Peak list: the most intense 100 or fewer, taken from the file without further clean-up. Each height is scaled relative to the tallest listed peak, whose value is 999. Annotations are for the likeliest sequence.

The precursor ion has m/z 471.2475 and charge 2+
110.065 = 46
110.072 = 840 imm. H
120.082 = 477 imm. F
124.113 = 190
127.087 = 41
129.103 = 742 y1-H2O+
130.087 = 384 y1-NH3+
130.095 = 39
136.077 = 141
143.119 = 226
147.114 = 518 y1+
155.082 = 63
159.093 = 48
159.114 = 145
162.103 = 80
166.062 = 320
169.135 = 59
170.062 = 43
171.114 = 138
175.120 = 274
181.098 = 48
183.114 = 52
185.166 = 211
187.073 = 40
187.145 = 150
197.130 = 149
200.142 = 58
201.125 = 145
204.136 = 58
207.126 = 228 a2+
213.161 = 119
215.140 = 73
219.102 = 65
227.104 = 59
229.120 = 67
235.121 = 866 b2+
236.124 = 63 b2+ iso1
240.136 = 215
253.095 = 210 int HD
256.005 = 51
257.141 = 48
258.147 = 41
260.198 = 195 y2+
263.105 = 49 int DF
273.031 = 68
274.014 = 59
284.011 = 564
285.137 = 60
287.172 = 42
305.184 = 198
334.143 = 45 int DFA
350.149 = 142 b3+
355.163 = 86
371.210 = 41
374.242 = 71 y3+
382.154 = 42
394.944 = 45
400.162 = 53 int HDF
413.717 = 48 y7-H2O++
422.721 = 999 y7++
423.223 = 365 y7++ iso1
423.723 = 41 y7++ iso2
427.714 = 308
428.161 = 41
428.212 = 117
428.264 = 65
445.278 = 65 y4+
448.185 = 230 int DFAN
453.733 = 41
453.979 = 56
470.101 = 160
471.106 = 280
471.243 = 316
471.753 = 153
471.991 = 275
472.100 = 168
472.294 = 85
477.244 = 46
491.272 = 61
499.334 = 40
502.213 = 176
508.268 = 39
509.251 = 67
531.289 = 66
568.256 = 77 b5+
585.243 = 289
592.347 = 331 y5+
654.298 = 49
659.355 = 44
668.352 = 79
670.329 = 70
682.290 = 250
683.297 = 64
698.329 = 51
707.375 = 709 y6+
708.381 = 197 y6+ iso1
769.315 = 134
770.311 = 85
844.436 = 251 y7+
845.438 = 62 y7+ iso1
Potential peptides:
#1 PHDFANIK (secure, 99%)
Formula: C43H64N12O12 | Share of listed intensity explained: 50% | Bonds covered: 7 of 7 | Protein's organism: Homo sapiens | Order not fixed by the main ion series: none

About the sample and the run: Taxonomy: Homo sapiens. Fragmentation was carried out by HCD.